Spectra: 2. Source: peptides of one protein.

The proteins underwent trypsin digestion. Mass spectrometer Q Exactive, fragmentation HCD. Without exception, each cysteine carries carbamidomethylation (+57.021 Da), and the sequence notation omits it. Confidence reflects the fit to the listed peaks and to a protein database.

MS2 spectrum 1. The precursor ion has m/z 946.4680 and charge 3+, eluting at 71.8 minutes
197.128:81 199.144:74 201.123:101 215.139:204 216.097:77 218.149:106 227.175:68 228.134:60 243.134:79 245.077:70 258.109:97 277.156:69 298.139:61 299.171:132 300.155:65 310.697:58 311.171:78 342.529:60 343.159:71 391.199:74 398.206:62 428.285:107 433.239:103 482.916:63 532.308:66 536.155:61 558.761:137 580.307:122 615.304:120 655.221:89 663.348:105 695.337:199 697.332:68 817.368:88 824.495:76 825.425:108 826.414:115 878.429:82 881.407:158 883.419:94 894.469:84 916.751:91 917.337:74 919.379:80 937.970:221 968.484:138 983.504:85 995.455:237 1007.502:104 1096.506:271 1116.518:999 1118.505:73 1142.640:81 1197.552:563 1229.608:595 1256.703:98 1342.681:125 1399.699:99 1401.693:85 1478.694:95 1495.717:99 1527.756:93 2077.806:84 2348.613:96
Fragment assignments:
1116.518  b10+
1229.608  b11+
1197.552  y10+
1096.506  y9+
995.455  y8+
215.139  LT internal
695.337  y6+
881.407  y7+
558.761  b10++
299.171  IGQ internal
1342.681  b12+
580.307  y5+
615.304  b11++
218.149  y2+
433.239  y4+
201.123  y2-NH3+
1495.717  y13+
1399.699  b13+
1478.694  y13-NH3+
1527.756  b14+
817.368  b7+
197.128  LT-H2O internal
243.134  EI internal
216.097  TN internal
245.077  DE internal
227.175  II internal
300.155  IAD internal
298.139  b3-H2O+
Candidate: N[Deamidated]SLTRDEIADIIGQITTNWDFNTAK [high]

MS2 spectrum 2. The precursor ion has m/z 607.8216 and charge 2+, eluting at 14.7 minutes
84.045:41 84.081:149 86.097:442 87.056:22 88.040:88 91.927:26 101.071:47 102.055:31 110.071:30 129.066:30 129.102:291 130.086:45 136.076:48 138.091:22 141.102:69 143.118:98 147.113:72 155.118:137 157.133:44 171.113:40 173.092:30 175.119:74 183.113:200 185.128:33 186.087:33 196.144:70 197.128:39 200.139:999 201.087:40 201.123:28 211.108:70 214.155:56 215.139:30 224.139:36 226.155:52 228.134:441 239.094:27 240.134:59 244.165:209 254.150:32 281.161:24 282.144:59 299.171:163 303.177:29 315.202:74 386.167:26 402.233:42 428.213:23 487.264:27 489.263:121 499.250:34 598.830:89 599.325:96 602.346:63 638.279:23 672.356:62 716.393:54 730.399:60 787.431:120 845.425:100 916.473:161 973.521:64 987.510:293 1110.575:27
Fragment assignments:
200.139  a2+
86.097  L/I immonium
228.134  b2+
987.510  y10+
129.102  y1-H2O+
244.165  y2+
183.113  LS-H2O internal
299.171  b3+
916.473  y9+
84.081  K-NH3 immonium
489.263  y5+
787.431  y8+
315.202  y3+
147.113  y1+
211.108  b2-NH3+
602.346  y6+
282.144  b3-NH3+
716.393  y7+
226.155  y2-H2O+
130.086  y1-NH3+
157.133  LA-CO internal
402.233  y4+
201.087  AQ[Deamidated] internal
499.250  b5+
186.087  AN internal
185.128  LA internal
173.092  AQ[Deamidated]-CO internal
201.123  LS internal
386.167  AQ[Deamidated]AN internal
281.161  b3-H2O+
428.213  b4+
87.056  a1+
Candidate: NLAQ[Deamidated]ANLSSAPK [very high]

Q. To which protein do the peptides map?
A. Periplasmic sugar-binding protein (rbsB, B5Y8T2, Coprothermobacter proteolyticus).

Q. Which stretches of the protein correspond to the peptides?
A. NSLTRDEIADIIGQITTNWDFNTAK (206-230), NLAQANLSSAPK (231-242).

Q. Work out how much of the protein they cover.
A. In residues: 37 of 370, or 10%.